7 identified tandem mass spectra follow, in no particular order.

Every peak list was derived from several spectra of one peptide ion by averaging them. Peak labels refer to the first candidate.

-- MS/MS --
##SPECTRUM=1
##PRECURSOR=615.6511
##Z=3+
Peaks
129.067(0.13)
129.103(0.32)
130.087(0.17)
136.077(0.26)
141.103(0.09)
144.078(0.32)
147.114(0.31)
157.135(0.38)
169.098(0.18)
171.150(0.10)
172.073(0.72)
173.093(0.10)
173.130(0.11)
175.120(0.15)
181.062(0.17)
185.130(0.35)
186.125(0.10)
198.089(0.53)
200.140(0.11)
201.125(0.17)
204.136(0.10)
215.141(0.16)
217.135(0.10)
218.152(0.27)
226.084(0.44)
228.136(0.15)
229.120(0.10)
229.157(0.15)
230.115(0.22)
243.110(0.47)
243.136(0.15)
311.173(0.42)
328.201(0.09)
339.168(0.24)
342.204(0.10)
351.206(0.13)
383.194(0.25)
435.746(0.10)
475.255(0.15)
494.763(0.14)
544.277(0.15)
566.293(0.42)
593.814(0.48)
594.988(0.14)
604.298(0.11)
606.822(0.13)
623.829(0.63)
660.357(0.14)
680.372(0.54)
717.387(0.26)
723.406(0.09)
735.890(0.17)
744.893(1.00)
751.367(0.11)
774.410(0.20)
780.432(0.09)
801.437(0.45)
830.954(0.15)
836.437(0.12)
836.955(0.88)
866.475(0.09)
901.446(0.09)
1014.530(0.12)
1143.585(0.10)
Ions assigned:
- 147.114: y1 +K
- 218.152: y2 +A
- 475.255: y4 +EQ
- 604.298: y5 +E
- 751.367: y6 +F
- 623.829: y10²⁺
- 680.372: y11²⁺ +L
- 129.103: y1-H2O
- 130.087: y1-NH3
- 200.140: y2-H2O
- 201.125: y2-NH3
- 328.201: y3-H2O
- 566.293: y9-H2O²⁺
Interpretation: QALE[Carboxy]LPRELFEEQAK 99%
Matched intensity: 22%; Protein's organism: Escherichia coli

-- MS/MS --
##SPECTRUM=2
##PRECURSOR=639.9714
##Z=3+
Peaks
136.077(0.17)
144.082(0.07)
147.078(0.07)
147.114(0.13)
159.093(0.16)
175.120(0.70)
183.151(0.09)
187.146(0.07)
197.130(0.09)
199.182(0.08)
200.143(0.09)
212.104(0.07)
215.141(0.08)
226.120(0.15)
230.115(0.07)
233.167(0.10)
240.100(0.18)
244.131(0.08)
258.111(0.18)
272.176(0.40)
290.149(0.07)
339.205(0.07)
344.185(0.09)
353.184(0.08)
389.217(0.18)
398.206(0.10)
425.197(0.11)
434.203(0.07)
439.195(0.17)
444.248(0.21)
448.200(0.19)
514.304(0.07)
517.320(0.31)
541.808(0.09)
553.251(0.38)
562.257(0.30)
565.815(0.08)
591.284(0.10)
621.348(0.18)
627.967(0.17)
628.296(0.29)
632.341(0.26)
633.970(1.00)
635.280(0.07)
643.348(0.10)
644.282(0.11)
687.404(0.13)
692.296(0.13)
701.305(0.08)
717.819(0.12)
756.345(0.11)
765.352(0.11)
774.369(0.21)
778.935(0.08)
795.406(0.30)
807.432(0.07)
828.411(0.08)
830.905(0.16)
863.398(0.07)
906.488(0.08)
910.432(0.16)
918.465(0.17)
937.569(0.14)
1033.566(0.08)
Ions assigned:
- 175.120: y1 +R
- 290.149: y2 +D
- 389.217: y3 +V
- 517.320: y4 +K
- 632.341: y5 +D
- 795.406: y6 +Y
- 398.206: y6²⁺
- 910.432: y7 +D
- 644.282: y10²⁺ +PE[Cation:K]I
- 717.819: y11²⁺ +F
- 774.369: y12²⁺ +I
- 830.905: y13²⁺ +I
- 258.111: b2 +EQ
- 765.352: b12²⁺
- 635.280: y10-H2O²⁺
- 240.100: b2-H2O
- 353.184: b3-H2O
- 756.345: b12-H2O²⁺
- 863.398: b14-H2O²⁺
- 230.115: a2
- 633.970: prec-H2O³⁺
- 244.131: internal DK
- 136.077: imm. Y
Interpretation: EQIIFPEIDYDKVDR plus a potassium ion in place of a proton (+37.956 Da), site not determined 99%
Protein's organism: Escherichia coli

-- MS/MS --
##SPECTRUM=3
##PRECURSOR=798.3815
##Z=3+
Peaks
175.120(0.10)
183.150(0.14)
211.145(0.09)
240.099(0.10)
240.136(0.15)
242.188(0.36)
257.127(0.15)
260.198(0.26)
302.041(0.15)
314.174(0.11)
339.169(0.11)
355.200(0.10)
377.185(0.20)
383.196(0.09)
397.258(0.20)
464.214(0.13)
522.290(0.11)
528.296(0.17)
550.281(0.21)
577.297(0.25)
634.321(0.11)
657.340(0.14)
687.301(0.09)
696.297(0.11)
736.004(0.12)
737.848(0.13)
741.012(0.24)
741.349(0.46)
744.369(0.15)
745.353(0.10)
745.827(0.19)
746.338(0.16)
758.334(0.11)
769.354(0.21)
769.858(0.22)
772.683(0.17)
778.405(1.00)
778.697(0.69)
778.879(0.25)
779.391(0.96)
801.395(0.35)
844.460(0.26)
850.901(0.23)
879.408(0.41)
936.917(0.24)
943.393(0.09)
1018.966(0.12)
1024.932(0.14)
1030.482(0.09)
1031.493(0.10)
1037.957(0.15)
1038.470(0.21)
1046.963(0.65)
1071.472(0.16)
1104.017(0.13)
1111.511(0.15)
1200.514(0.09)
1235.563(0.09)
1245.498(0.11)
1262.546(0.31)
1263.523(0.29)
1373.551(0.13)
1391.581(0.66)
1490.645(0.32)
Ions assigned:
- 260.198: y2 +LK
- 397.258: y3 +H
- 528.296: y4 +M
- 657.340: y5 +E
- 744.369: y6 +S
- 801.395: y7 +G
- 242.188: b2 +IK
- 577.297: b5 +GYD
- 634.321: b6 +G
- 844.460: b8 +PI
Interpretation: IKGYDGPIVEC[Carbamidomethyl]EKCGSEMHLK 99%
Matched intensity: 16%; Protein's organism: Escherichia coli

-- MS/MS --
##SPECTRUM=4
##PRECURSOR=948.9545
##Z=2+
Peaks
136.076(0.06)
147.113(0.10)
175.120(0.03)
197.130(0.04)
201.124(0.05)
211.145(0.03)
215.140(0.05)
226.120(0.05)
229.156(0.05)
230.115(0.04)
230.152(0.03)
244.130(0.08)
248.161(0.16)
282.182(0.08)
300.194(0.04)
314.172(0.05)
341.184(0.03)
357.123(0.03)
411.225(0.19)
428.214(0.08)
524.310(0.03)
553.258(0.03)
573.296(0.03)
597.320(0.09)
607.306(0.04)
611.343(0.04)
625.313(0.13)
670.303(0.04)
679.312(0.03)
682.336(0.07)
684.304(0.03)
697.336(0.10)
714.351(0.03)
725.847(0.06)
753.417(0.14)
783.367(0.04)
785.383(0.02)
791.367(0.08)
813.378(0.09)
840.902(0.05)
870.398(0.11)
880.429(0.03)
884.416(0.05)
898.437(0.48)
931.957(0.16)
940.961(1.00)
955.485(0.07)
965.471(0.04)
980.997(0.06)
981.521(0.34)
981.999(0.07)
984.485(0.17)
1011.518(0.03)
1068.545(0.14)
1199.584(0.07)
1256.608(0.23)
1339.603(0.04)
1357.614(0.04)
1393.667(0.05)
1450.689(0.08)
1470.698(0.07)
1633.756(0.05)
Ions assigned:
- 147.113: y1 +K
- 248.161: y2 +T
- 411.225: y3 +Y
- 524.310: y4 +I
- 611.343: y5 +S
- 714.351: y6 +C
- 898.437: y8 +PS
- 1011.518: y9 +I
- 1068.545: y10 +G
- 1199.584: y11 +M
- 1256.608: y12 +G
- 1393.667: y13 +H
- 697.336: y13²⁺
- 1450.689: y14 +G
- 725.847: y14²⁺
- 201.124: b2 +IS
- 300.194: b3 +V
- 230.152: y2-H2O
- 783.367: y7-H2O
- 880.429: y8-H2O
- 282.182: b3-H2O
- 136.076: imm. Y
Interpretation: ISVM[Oxidation]GHGMGIPSCSIYTK 99%
Matched intensity: 36%; Protein's organism: Escherichia coli

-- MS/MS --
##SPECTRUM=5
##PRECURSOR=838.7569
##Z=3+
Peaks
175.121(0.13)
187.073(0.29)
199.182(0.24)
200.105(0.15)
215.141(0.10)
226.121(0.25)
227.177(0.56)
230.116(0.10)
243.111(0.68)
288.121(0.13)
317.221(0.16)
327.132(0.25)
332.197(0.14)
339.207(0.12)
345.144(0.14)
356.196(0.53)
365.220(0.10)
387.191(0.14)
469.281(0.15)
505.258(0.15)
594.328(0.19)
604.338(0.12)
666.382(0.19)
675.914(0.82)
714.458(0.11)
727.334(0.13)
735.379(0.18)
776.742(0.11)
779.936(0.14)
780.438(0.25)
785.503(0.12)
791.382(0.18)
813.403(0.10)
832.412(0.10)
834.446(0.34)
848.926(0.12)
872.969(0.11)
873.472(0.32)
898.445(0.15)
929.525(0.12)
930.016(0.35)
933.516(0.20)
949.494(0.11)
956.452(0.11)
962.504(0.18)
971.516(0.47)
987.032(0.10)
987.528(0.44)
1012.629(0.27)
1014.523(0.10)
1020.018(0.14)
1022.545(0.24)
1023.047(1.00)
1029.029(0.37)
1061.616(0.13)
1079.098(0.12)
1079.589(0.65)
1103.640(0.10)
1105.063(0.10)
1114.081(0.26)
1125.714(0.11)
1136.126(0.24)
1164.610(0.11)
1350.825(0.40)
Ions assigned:
- 317.221: y3 +AVK
- 604.338: y6 +TAD
- 735.379: y7 +M
- 834.446: y8 +V
- 933.516: y9 +V
- 1061.616: y10 +K
- 1029.029: y19²⁺
- 1114.081: y21²⁺ +GI
- 1164.610: y22²⁺ +T
- 776.742: y22³⁺
- 187.073: b2 +DA
- 288.121: b3 +T
- 345.144: b4 +G
- 791.382: b15²⁺
- 1020.018: y19-H2O²⁺
- 1105.063: y21-H2O²⁺
- 327.132: b4-H2O
- 832.412: b16-NH3²⁺
- 230.116: internal ATG
- 332.197: internal IAF
Interpretation: DATGIDPVSLIAFDKVVMTADAVK with a potassium ion in place of a proton (+37.956 Da); the site is not settled 90%
Protein's organism: Escherichia coli

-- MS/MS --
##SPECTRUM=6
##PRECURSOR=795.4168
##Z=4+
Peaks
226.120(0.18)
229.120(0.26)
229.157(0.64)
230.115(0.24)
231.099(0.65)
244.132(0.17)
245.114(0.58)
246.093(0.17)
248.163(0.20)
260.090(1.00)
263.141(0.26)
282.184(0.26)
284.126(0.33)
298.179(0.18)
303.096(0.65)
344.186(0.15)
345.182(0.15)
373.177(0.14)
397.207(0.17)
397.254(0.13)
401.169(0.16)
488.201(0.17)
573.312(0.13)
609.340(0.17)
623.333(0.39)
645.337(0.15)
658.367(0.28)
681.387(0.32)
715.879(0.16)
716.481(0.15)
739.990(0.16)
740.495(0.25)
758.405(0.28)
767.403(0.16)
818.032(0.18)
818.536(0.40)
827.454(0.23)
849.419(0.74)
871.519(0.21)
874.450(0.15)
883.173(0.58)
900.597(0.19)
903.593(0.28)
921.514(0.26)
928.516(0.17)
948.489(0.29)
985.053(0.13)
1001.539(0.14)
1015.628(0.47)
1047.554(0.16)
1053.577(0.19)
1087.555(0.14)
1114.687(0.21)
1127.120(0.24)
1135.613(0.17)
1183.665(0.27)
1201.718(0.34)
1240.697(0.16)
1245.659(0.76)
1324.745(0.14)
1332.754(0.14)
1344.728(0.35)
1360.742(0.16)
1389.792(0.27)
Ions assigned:
- 248.163: y2 +TK
- 716.481: y6
- 900.597: y8 +AI
- 1015.628: y9 +D
- 1114.687: y10 +V
- 1201.718: y11 +S
- 1332.754: y12 +M
- 1389.792: y13 +G
- 928.516: y17²⁺
- 985.053: y18²⁺ +L
- 1053.577: y19²⁺ +H
- 1127.120: y20²⁺ +F
- 1183.665: y21²⁺ +I
- 883.173: y24³⁺ +PAI
- 260.090: b3 +SGD
- 373.177: b4 +I
- 229.157: y4-NH3²⁺
- 658.367: y12-NH3²⁺
- 345.182: a4
- 282.184: internal PAI
Interpretation: SGDID[Carboxy]PAIIFHLHDTLGMSVDAINKLLTK 99%
Matched intensity: 34%; Protein's organism: Escherichia coli

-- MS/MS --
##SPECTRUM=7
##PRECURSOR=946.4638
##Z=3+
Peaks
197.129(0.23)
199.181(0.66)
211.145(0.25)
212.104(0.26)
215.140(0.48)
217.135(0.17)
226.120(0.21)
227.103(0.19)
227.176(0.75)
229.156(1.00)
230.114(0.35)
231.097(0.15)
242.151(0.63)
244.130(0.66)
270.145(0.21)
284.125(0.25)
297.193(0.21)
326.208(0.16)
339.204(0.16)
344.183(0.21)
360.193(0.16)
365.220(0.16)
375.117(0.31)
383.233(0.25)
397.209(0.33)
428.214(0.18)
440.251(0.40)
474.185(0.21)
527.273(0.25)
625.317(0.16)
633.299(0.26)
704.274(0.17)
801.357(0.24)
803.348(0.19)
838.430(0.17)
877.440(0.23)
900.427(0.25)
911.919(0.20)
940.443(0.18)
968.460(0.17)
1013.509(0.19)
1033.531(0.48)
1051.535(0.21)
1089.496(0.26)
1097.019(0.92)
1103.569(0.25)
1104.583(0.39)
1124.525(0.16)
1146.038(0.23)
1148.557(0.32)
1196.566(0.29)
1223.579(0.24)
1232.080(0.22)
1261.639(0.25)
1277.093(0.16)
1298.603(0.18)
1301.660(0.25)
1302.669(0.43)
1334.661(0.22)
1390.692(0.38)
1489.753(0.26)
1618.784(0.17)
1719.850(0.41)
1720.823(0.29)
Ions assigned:
- 877.440: y7
- 1033.531: y9 +GV
- 1148.557: y10 +D
- 1261.639: y11 +I
- 1390.692: y12 +E
- 1489.753: y13 +V
- 1618.784: y14 +E
- 1719.850: y15 +T
- 1097.019: y20²⁺
- 227.176: b2 +IL
- 199.181: a2
- 940.443: prec-H2O³⁺
- 375.117: internal PGC[Methylthio]A
- 474.185: internal PGC[Methylthio]AV
Interpretation: ILLSSMPGC[Methylthio]AVTEVEIDGVLHEYSTK 90%
Matched intensity: 29%; Protein's organism: Escherichia coli

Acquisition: Sample origin: Escherichia coli. Fragmentation: HCD.